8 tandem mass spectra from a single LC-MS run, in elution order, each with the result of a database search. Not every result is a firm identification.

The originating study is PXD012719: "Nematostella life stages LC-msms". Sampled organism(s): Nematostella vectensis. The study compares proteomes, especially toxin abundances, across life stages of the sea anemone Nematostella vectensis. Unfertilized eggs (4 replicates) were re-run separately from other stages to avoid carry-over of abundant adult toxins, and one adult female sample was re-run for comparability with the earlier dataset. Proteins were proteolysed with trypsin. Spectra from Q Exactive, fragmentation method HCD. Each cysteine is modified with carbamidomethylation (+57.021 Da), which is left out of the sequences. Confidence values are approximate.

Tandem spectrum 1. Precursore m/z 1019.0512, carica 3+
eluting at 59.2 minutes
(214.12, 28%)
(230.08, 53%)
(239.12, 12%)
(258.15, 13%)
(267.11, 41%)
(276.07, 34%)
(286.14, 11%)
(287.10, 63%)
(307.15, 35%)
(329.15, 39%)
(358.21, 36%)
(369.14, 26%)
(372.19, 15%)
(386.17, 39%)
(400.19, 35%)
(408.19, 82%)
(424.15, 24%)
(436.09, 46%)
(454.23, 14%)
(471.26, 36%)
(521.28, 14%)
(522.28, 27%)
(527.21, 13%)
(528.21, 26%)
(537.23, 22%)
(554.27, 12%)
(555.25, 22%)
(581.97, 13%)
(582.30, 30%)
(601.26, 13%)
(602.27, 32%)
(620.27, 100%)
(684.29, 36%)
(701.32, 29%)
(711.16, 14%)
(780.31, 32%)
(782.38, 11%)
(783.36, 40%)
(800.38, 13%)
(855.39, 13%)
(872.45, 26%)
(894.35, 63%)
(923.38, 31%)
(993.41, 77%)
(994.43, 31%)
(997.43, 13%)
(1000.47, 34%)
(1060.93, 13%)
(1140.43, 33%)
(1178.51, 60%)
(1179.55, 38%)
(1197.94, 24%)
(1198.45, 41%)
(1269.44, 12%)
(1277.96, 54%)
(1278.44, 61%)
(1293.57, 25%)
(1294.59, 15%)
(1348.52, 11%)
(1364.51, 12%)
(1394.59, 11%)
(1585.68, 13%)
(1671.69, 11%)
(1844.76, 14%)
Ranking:
  VNDGICDCCDGSDEYDGKVNCPDTCK selected as M+2 (very strong)
Formula: C117H181N35O51S5
Matched peaks: 620.27 y5, 408.19 y3, 993.41 y8, 287.10 int NDG, 894.35 y7, 1277.96 y21^2+, 230.08 int ND, 1198.45 y20^2+ 13C, 386.17 b4, 329.15 b3, 400.19 int NDGI, 307.15 y2, 276.07 int CD, 1140.43 y19^2+, 780.31 y6, 602.27 y5-H2O, 214.12 b2, 369.14 b4-NH3, 1293.57 y11, 1197.94 y20^2+, 1844.76 y16, 1585.68 y13, 1269.44 y21-NH3^2+, 286.14 int DGI

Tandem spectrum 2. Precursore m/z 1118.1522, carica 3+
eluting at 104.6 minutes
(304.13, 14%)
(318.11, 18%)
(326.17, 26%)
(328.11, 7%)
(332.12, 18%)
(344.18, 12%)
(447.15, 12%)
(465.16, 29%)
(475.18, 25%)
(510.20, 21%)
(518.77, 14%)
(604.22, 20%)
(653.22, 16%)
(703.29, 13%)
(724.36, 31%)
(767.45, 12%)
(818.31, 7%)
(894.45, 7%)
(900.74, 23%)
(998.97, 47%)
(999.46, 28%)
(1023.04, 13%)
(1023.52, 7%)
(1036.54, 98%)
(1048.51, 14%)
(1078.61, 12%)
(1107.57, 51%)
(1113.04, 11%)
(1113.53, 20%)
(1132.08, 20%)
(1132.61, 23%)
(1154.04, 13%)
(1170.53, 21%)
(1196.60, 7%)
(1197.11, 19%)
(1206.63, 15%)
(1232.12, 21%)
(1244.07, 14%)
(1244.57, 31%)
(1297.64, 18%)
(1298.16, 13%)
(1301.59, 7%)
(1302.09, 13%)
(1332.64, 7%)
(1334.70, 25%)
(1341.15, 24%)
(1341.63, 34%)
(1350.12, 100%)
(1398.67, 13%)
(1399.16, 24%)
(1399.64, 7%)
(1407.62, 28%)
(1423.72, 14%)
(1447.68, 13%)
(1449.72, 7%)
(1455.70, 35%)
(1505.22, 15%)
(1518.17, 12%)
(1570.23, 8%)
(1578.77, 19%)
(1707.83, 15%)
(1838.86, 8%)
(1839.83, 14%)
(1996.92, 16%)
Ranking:
  GMEGYDPDFDEVSAMEEDQVAPSKGTYLDR selected as M+1 (very strong)
Formula: C142H211N35O55S2
Matched peaks: 1350.12 y24^2+, 1036.54 y9, 1107.57 y10, 998.97 y18^2+, 724.36 y6, 1244.57 y22^2+ 13C, 465.16 int EGYD, 1407.62 y25^2+, 475.18 int DPDF, 1334.70 y12, 1170.53 y21^2+, 604.22 int PDFDE, 1578.77 y14, 318.11 b3, 1996.92 y18, 653.22 b6, 1707.83 y15, 1206.63 y11, 1048.51 y19^2+, 518.77 y9^2+, 1244.07 y22^2+, 1302.09 y23^2+ 13C, 703.29 int PDFDEV, 1838.86 y16, 328.11 int DPD, 1449.72 y13, 1301.59 y23^2+

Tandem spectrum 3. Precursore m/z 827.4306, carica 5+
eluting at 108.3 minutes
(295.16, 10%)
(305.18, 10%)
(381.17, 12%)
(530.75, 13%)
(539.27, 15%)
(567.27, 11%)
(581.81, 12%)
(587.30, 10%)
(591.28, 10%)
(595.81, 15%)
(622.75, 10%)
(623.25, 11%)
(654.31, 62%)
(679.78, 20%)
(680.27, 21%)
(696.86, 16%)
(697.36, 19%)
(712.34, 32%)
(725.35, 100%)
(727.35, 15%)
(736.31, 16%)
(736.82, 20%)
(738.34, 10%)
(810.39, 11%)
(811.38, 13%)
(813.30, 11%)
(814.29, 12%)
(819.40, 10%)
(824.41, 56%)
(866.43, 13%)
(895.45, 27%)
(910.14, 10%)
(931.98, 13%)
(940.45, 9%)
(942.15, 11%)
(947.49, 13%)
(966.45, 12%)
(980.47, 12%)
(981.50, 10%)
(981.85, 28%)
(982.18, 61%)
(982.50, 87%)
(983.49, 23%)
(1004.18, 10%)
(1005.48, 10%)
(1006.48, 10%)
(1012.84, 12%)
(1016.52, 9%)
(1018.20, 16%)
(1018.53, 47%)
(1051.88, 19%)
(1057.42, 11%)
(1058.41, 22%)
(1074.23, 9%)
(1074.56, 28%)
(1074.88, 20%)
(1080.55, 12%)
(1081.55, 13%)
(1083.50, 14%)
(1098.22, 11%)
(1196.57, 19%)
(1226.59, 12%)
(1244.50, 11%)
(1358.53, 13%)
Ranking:
  [+43.0058]-HVETVEKNPLPSAAVLKEEMRPEVLPDVSAVASFDASK (very weak)
Matched peaks: 725.35 y7, 982.50 y10, 654.31 y6, 982.18 y28^3+ 13C, 824.41 y8, 1018.53 b27^3+ 13C, 981.85 y28^3+, 895.45 y9, 1051.88 y30^3+, 1196.57 y12, 1018.20 b27^3+, 595.81 b10^2+, 539.27 b9^2+, 530.75 b9-NH3^2+, 1081.55 y11, 947.49 b25^3+, 866.43 b7, 980.47 b8, 567.27 y5, 305.18 y3, 591.28 b5-H2O, 738.34 b6, 587.30 b10-NH3^2+

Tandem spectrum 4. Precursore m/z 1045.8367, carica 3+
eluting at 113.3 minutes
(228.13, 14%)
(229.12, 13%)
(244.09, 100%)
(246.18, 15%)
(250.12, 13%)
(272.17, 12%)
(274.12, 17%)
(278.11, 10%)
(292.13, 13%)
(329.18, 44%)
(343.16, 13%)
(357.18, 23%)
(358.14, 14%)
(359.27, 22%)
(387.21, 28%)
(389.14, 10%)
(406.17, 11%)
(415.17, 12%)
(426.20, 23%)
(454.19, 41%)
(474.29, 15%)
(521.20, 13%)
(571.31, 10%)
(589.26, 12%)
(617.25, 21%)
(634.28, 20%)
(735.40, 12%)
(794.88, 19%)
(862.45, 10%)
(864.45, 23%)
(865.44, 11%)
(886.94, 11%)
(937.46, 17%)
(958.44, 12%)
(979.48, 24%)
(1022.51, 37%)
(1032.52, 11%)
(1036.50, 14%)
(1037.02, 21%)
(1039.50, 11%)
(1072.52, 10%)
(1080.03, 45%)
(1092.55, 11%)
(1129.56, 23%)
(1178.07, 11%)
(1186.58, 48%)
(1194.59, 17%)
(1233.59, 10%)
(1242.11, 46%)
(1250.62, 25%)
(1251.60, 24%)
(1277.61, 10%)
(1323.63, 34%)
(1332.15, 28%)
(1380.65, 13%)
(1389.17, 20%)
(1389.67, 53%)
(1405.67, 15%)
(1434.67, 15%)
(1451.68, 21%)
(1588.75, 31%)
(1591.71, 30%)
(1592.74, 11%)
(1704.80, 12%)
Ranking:
  GADINYQNVDGLTALHQACIDENFDLVK selected as M+2 (very strong)
Formula: C135H209N37O47S
Matched peaks: 244.09 b3, 1389.67 y24^2+ 13C, 1186.58 y21^2+, 1242.11 y22-NH3^2+, 1080.03 y19^2+, 329.18 a4, 454.19 b5-NH3, 1022.51 y18^2+, 1323.63 y11, 1588.75 y13, 1332.15 y23^2+, 1250.62 y22^2+, 979.48 y8, 357.18 b4, 1129.56 y20^2+, 864.45 y7, 359.27 y3, 1451.68 y12, 617.25 b6-NH3, 1389.17 y24^2+, 634.28 b6, 794.88 y13^2+, 937.46 y16^2+, 274.12 int CI, 474.29 y4, 1434.67 y12-NH3, 246.18 y2, 228.13 int IN, 250.12 int NY-CO, 292.13 int YQ, 229.12 int DI, 343.16 int DIN, 1380.65 y24-NH3^2+, 735.40 y6, 958.44 b9-NH3, 886.94 y15^2+, 1178.07 y21-NH3^2+, 1039.50 prec-NH3^3+, 406.17 int NYQ, 1092.55 y9, 278.11 int NY

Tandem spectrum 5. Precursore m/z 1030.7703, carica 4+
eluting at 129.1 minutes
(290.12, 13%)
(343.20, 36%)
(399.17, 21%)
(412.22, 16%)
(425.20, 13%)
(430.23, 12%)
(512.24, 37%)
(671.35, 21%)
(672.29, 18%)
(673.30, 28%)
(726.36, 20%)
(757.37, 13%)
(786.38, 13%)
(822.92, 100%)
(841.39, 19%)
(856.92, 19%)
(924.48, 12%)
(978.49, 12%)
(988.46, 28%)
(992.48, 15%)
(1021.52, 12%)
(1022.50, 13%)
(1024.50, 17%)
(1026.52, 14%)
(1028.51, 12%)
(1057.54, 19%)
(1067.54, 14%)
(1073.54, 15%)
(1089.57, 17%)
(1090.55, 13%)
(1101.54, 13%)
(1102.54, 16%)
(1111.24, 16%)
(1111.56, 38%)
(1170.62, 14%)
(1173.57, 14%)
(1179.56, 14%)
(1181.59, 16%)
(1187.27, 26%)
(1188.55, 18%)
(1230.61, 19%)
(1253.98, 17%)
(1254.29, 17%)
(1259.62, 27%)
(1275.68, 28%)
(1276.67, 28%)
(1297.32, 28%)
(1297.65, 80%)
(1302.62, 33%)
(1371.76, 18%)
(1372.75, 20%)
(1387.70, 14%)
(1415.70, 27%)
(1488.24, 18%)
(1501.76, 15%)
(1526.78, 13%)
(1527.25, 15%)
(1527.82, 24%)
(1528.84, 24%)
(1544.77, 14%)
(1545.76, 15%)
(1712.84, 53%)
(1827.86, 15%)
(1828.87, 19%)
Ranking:
  TQLSMNLDQLSNSHPISVVVKDPAEINSLFDTISYDK selected as M+1 (strong)
  TQLSMN[+0.9840]LDQLSNSHPISVVVKDPAEINSLFDTISYDK (very weak)
Deamidation and a 13C precursor both add about 1 Da.
Formula: C180H288N46O62S
Matched peaks (best match): 1297.65 y35^3+ 13C, 1712.84 y15, 1111.56 y30^3+ 13C, 512.24 y4, 343.20 b3, 1302.62 y11, 1297.32 y35^3+, 1275.68 y23^2+, 988.46 y8, 1259.62 y34^3+, 1415.70 y12, 726.36 y6, 856.92 y15^2+, 1230.61 y33^3+, 841.39 y7, 1828.87 y16 13C, 1488.24 y27^2+, 1024.50 b19-NH3^2+, 412.22 b4-H2O, 1111.24 y30^3+, 1102.54 y9 13C, 1545.76 y13 13C, 1827.86 y16, 1073.54 b20-H2O^2+, 1387.70 y25^2+, 1544.77 y13, 1170.62 y21^2+, 1101.54 y9, 425.20 y3, 430.23 b4, 978.49 y17^2+

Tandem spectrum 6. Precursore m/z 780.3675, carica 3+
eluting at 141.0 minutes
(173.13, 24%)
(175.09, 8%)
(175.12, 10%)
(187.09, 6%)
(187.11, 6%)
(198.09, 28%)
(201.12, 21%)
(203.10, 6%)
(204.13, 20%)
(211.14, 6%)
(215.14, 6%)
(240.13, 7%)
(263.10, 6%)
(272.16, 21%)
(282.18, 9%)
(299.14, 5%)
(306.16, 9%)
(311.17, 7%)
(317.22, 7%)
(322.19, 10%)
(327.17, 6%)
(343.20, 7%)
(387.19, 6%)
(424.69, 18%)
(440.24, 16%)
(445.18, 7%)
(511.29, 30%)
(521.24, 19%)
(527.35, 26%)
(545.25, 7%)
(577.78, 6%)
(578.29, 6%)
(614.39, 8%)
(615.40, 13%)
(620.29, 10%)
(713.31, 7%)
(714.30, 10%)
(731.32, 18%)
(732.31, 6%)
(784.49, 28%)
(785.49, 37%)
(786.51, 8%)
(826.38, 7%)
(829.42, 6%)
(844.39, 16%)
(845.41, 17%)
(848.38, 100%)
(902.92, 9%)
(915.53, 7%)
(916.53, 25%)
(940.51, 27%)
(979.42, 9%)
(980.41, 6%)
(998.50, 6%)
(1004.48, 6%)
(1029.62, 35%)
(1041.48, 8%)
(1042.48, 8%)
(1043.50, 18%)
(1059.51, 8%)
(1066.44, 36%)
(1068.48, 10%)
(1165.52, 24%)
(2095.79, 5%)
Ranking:
  QMWVDAIQSIVSMPMTDQEK selected as M+2 (strong)
Formula: C100H161N25O33S3
Matched peaks: 848.38 y7, 1066.44 y9, 1165.52 y10, 424.69 y7^2+, 731.32 b6, 844.39 b7, 620.29 y5, 714.30 b6-NH3, 979.42 y8, 1042.48 b9-NH3, 1041.48 b9-H2O, 826.38 b7-H2O, 713.31 b6-H2O, 545.25 b4, 387.19 y3-NH3

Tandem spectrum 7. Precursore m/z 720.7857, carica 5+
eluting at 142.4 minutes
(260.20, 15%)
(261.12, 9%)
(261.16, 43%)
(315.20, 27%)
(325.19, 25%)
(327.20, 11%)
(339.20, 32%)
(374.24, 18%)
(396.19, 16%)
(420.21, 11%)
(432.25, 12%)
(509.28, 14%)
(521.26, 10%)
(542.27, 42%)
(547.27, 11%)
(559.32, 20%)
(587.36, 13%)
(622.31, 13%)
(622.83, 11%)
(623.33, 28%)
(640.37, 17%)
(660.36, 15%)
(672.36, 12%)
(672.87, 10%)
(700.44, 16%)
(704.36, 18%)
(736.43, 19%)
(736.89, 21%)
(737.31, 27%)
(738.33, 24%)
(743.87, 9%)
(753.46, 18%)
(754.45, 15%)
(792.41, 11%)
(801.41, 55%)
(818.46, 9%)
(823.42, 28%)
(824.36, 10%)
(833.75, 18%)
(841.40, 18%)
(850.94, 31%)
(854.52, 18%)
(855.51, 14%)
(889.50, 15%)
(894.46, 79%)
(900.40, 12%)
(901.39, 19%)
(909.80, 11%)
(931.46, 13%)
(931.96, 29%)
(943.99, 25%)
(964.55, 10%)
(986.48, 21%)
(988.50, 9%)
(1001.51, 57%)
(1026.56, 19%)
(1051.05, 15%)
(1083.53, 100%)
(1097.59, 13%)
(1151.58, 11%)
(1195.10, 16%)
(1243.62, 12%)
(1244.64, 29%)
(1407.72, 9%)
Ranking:
  IFLVNLATPLQSGGSVDVSVEEVFAHAMKPFPAK selected as M+1 (very strong)
Formula: C166H260N40O47S
Matched peaks: 894.46 y16^2+, 1001.51 y18^2+, 801.41 y14^2+, 261.16 b2, 339.20 int PLQ, 850.94 y15^2+, 623.33 y11^2+ 13C, 315.20 y3, 943.99 y17^2+, 736.89 y13^2+, 559.32 y5, 1026.56 y9, 753.46 b7-H2O, 374.24 b3, 854.52 b8-H2O, 1195.10 y23^2+, 700.44 b6, 754.45 b7-NH3, 1051.05 y19^2+, 889.50 y8, 855.51 b8-NH3, 587.36 b5, 1097.59 y10, 622.83 y11^2+, 1151.58 y22^2+, 327.20 int LVN, 909.80 y26^3+, 792.41 y14-H2O^2+, 818.46 y7

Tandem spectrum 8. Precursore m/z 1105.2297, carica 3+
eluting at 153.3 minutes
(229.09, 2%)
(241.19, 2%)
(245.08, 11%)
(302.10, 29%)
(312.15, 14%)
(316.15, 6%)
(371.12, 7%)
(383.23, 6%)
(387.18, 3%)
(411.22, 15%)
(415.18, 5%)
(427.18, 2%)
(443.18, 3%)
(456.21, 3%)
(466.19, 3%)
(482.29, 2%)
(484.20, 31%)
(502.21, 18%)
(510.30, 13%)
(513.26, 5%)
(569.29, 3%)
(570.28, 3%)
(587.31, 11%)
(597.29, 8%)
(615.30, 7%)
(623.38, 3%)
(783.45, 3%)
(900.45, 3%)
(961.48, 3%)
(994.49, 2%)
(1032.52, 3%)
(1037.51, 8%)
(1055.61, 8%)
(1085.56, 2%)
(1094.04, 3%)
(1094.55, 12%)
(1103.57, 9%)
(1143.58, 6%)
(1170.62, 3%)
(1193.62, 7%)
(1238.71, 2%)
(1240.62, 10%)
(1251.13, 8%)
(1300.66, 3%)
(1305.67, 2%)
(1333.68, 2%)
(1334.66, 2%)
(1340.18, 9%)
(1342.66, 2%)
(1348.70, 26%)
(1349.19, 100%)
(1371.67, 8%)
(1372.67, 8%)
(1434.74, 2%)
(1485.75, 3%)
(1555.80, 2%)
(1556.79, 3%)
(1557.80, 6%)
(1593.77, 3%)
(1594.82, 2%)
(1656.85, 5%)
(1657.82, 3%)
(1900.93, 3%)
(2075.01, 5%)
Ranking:
  SIDEGIPVDVVLSSGWTALMHAANSGNTELVK selected as M+3 (strong)
Formula: C144H232N38O49S
Matched peaks: 484.20 b5-H2O, 302.10 int DEG, 1348.70 y26^2+, 502.21 b5, 411.22 int PVDV, 312.15 int PVD, 510.30 int PVDVV, 1094.55 y21^2+ 13C, 587.31 a6, 1240.62 y12, 1103.57 y11, 1340.18 y26-NH3^2+, 1372.67 y13 13C, 597.29 b6-H2O, 1371.67 y13, 1037.51 y20^2+, 615.30 b6, 316.15 b3, 1143.58 y22^2+, 1557.80 y15 13C2, 415.18 int IDEG, 1656.85 y16, 1094.04 y21^2+, 1032.52 y10, 1556.79 y15 13C, 961.48 y9, 623.38 int PVDVVL, 427.18 b4-H2O, 1555.80 y15, 1085.56 y11-H2O